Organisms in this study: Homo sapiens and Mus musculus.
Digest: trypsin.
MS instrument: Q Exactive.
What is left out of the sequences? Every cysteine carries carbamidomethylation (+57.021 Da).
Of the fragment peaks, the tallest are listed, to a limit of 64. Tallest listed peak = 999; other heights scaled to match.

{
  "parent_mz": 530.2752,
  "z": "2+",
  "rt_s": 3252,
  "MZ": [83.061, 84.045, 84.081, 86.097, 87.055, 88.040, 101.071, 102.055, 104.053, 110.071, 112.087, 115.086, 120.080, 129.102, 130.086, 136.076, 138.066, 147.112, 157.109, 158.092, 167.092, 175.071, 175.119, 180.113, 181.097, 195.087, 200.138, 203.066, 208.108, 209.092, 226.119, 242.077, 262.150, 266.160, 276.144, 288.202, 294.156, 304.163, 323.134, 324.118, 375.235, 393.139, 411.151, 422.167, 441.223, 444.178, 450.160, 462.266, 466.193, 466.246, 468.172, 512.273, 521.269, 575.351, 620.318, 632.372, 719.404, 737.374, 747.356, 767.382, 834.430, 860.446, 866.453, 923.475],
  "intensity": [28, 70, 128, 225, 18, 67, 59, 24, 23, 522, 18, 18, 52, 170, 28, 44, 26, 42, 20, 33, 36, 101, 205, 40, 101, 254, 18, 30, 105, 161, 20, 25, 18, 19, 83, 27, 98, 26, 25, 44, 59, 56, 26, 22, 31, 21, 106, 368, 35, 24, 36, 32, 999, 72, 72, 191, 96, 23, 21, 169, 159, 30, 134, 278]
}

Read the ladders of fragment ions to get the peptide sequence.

The precursor at m/z 530.2752 with charge 2+ has a neutral mass of 1058.536 Da.

With water plus a proton (19.018) as the starting point, the y ladder from the C-terminus reads:
y1 175.119: +156.101 = R
y2 288.202: +113.083 = L/I
y3 375.235: +87.033 = S
y4 462.266: +87.031 = S
y5 575.351: +113.085 = L/I
y6 632.372: +57.021 = G
y7 719.404: +87.032 = S
y8 834.430: +115.026 = D
What remains between the final y ion and the whole peptide (MH+)? 225.11 = a gap that may be P + Q (this step gives no order)

Partial sequence: [225.11 Da]DSGLSSLR. Mass does not tell L from I, so L stands for either.

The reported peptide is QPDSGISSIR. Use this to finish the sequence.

225.11: QP, 225.111 by calculation
Whole peptide: calculated 1058.536 Da, measured 1058.536.

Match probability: 99%
Assignments: 84.045: immonium Q-NH3, 86.097: immonium L/I, 88.040: immonium D, 101.071: a1, 112.087: immonium R-NH3, 157.109: y1-H2O, 158.092: y1-NH3, 175.071: int SS, 175.119: y1, 203.066: int DS, 208.108: b2-H2O, 209.092: b2-NH3, 226.119: b2, 288.202: y2, 323.134: b3-H2O, 324.118: b3-NH3, 375.235: y3, 411.151: b4-NH3, 462.266: y4, 466.246: y9++, 468.172: b5-NH3, 521.269: precursor-H2O++, 575.351: y5, 632.372: y6, 719.404: y7, 834.430: y8